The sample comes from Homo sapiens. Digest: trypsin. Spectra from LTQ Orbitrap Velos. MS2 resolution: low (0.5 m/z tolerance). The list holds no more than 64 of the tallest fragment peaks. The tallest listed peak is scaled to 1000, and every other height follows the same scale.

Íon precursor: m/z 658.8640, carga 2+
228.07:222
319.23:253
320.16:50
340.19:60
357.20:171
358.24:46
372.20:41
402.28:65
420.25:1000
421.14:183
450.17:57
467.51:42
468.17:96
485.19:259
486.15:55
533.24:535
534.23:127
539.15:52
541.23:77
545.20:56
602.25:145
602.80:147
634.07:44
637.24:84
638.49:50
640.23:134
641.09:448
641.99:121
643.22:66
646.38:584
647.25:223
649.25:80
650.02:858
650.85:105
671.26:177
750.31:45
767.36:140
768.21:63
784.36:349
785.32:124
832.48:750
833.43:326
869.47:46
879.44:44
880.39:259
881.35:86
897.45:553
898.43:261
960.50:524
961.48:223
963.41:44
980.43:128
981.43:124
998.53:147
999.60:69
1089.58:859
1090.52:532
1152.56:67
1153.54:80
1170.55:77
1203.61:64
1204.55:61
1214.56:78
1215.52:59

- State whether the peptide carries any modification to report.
  No, none.

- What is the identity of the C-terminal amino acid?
  K = lysine.

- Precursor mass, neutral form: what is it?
  1315.713 Da, which is the difference m/z − 1.00728 multiplied by 2.

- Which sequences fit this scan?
  INEQWLLTTAK - confident, 99%

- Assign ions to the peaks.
  228.07: b2 | 319.23: y3 | 340.19: b3-NH3 | 357.20: b3 | 358.24: b3 isotope | 402.28: y4-H2O | 420.25: y4 | 421.14: y4 isotope | 468.17: b4-NH3 | 485.19: b4 | 486.15: b4 isotope | 533.24: y5 | 534.23: y5 isotope | 545.20: y9++ | 602.80: y10++ | 646.38: y6 | 647.25: y6 isotope | 650.02: parent-H2O++ | 671.26: b5 | 767.36: b6-NH3 | 768.21: b6-NH3 isotope | 784.36: b6 | 785.32: b6 isotope | 832.48: y7 | 833.43: y7 isotope | 869.47: a7 | 879.44: b7-H2O | 880.39: b7-NH3 | 881.35: b7-NH3 isotope | 897.45: b7 | 898.43: b7 isotope | 960.50: y8 | 961.48: y8 isotope | 980.43: b8-H2O | 998.53: b8 | 999.60: b8 isotope | 1089.58: y9 | 1090.52: y9 isotope | 1152.56: b10-H2O | 1153.54: b10-NH3 | 1170.55: b10 | 1203.61: y10 | 1204.55: y10 isotope

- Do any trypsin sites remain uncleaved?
  No missed sites.

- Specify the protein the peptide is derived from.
  Haptoglobin (HP, P00738), residues 192 to 202 (other genes whose proteins hold it: 1).

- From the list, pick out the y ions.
  y3, y4, y5, y6, y7, y8, y9 and y10.

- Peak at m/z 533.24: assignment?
  Peak m/z 533.24 -> y5: the last 5 residues (LTTAK), charge 1+.